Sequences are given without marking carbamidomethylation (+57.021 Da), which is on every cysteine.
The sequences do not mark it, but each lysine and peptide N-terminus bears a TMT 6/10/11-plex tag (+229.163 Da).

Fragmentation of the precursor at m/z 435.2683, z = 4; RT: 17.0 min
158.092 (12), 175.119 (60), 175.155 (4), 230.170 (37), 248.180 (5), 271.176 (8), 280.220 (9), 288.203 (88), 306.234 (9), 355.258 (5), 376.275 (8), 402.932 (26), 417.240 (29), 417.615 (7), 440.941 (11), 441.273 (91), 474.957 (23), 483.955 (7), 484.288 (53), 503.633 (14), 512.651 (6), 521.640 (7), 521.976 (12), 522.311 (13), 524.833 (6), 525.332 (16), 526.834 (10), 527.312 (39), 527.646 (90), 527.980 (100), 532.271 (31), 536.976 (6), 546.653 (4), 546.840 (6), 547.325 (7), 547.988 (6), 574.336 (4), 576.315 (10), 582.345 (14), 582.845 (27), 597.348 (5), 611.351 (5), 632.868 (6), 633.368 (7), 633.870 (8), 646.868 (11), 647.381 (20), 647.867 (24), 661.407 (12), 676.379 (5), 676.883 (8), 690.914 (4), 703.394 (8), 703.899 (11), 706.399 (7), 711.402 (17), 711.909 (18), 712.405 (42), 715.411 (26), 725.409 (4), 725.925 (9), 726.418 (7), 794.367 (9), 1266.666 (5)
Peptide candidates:
1. KKFDDEIR (98%)
Modifications: only the fixed ones
Error: +2.7 ppm
Source protein: ATP synthase subunit d, mitochondrial (At3g52300, Q9FT52)
Position in protein: 155-162
Residues whose order the peaks leave open: F3-D4
Assigned peaks: y1-NH3 at 158.092, y1 at 175.119, cleaved tag at 230.170, y2-NH3 at 271.176, y2 at 288.203, b4(3+) at 402.932, y3 at 417.240, b5(3+) at 441.273, b6(3+) at 484.288, y4 at 532.271, y7(2+) at 576.315, b5(2+) at 661.407, b6(2+) at 725.925, y6 at 794.367

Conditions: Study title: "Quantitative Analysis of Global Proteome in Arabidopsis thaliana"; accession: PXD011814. Sample from Arabidopsis thaliana. The enzyme used for digestion was trypsin. The spectra come from Q Exactive, and fragmentation was by HCD.